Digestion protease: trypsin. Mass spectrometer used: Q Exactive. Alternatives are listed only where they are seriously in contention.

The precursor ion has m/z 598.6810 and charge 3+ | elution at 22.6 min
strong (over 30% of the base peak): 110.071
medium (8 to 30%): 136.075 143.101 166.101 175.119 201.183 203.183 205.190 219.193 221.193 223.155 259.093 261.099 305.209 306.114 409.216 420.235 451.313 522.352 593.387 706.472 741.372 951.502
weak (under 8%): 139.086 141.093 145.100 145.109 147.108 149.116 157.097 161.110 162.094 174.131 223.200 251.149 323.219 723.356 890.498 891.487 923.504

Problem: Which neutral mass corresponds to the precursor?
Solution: With 1.00728 as the proton mass, (m/z − 1.00728) × 3 = 1793.021 Da.

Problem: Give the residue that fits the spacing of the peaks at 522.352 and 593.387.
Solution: Here the gap is 71.035, a match for alanine (A) with its residue mass of 71.037.

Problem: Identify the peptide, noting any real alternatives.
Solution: [iTRAQ8plex]-N[Deamidated]GYTPLHIAAK[iTRAQ8plex]
Confidence: secure
Alternatives: -

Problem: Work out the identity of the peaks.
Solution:
451.31,y1 +K[iTRAQ8plex]
522.35,y2 +A
593.39,y3 +A
706.47,y4 +I
420.24,b1 +[iTRAQ8plex]-N[Deamidated]
741.37,b4 +GYT
951.50,b6 +PL
723.36,b4-H2O
923.50,a6
223.16,internal-LH-CO
251.15,internal-LH
110.07,immonium H
136.08,immonium Y
305.21,intact tag

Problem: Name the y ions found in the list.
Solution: y1, y2, y3 and y4.